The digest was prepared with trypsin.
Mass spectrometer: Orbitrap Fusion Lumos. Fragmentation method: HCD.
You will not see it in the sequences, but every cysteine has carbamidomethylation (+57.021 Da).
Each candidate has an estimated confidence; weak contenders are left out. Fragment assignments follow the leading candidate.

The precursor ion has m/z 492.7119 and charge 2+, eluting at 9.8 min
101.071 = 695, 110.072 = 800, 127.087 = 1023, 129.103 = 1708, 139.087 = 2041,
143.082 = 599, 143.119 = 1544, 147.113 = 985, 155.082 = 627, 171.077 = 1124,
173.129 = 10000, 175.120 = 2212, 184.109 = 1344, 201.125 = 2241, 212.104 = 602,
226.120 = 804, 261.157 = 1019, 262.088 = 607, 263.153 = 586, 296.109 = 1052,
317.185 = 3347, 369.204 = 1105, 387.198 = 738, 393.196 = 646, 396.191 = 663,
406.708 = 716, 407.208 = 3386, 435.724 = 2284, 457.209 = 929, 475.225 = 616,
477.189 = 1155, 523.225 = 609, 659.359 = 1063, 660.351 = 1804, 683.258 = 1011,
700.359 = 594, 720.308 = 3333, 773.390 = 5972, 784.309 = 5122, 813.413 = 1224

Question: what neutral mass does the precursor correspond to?
That works out to 983.409 Da: (m/z − 1.00728) × 2.

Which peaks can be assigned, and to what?
173.13 a2, 784.31 y6, 720.31 y6-CH4SO, 201.13 b2, 129.10 y1-H2O, 261.16 y2, 683.26 y5, 147.11 y1, 523.23 y4

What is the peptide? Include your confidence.
TVTCM[Oxidation]DNK
Estimated confidence: secure, 99%
Alternatives: none

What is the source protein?
Sushi repeat-containing protein SRPX (SRPX, P78539), residues 158 to 165.

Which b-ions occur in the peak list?
b2.

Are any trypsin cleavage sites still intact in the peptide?
There are none.